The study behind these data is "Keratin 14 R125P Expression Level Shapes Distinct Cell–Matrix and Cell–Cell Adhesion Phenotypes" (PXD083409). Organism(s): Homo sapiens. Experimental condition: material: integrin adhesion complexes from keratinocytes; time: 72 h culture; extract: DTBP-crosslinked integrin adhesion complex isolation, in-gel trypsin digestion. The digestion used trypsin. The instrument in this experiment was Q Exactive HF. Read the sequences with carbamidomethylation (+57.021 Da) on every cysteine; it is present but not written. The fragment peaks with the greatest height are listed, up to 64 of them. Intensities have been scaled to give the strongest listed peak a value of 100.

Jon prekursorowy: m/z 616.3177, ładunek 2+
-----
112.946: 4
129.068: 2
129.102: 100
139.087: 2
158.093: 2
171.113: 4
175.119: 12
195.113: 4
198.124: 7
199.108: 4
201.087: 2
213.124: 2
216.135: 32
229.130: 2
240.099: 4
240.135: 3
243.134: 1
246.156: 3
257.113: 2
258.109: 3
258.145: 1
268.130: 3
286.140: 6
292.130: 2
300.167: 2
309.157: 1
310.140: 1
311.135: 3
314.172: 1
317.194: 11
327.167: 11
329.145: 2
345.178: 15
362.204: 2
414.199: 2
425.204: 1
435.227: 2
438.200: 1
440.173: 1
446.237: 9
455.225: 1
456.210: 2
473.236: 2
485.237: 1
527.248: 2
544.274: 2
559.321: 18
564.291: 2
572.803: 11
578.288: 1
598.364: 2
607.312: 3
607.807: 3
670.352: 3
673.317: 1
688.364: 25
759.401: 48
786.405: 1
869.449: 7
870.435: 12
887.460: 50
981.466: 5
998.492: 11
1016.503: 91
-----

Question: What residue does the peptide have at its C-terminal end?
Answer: The residue is arginine (R).

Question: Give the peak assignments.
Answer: 158.093 = y1-NH3, 175.119 = y1, 198.124 = b2-H2O, 199.108 = b2-NH3, 201.087 = AE internal, 216.135 = b2, 229.130 = y2-NH3, 240.099 = EQ-H2O internal, 240.135 = KE-H2O internal, 243.134 = EL internal, 246.156 = y2, 258.109 = EQ internal, 258.145 = KE internal, 300.167 = y3-NH3, 311.135 = EQA-H2O internal, 314.172 = AEL internal, 317.194 = y3, 327.167 = b3-H2O, 329.145 = EQA internal, 345.178 = b3, 435.227 = y8-H2O^2, 446.237 = y4, 455.225 = b4-H2O, 456.210 = b4-NH3, 473.236 = b4, 527.248 = b5-NH3, 544.274 = b5, 559.321 = y5, 564.291 = y10-NH3^2, 572.803 = y10^2, 607.312 = precursor-H2O^2, 607.807 = precursor-NH3^2, 670.352 = y6-H2O, 673.317 = b6, 688.364 = y6, 759.401 = y7, 786.405 = b7, 869.449 = y8-H2O, 870.435 = y8-NH3, 887.460 = y8, 998.492 = y9-H2O, 1016.503 = y9

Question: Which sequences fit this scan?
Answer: SKEQAELEAAR, very strong, 99%

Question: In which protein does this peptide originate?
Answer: Plectin (PLEC, Q15149), residues 2098 to 2108.